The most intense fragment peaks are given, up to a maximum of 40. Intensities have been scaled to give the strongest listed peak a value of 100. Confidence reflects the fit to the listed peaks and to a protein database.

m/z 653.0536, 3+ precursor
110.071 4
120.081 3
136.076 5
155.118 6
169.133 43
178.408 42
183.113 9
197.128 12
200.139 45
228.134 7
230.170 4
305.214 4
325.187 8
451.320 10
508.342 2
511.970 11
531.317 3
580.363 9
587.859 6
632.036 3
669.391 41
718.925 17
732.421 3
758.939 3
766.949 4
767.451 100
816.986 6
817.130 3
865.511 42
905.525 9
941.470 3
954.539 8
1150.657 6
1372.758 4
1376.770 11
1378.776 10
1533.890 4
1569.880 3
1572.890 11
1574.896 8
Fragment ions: y1 (451.320) | y2 (580.363) | y5 (905.525) | y6^2 (531.317) | y7^2 (587.859) | y8^2 (669.391) | y9^2 (718.925) | y10 (1533.890) | y10^2 (767.451) | y11^2 (816.986) | y12^2 (865.511) | b2 (228.134) | b3 (325.187) | y10-NH3^2 (758.939) | a2 (200.139) | int(PV-CO) (169.133) | int(PV) (197.128) | immonium Y (136.076) | tag ion (305.214)
Putative peptide: NLPVPVYLRPLDEK(+304.21), 99%
PTMs: a TMTpro tag on K14 | Molecular formula: C85[13C]7H150N20[15N]2O24 | Explained intensity: 70% | Bond coverage: 10 of 13 | From protein: C-Jun-amino-terminal kinase-interacting protein 4 (SPAG9, O60271) | Neutral mass: 1956.139 Da

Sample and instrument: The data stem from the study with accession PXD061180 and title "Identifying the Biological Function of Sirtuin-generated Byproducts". Organism: Homo sapiens. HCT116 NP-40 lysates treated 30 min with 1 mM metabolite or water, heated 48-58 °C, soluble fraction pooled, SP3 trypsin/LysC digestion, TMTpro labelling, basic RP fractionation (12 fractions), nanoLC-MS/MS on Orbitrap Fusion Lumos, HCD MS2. Experimental condition: strain: HCT116; material: cell lysate; extract: soluble fraction after 48-58 °C heat gradient; multiplexed treatments: water control, O-acetyl-ADP-ribose, ADP-ribose, nicotinamide, NAD, AMP (1 mM each). Protein digestion was performed with trypsin. Tandem mass spectra were obtained on Orbitrap Fusion Lumos by means of HCD fragmentation.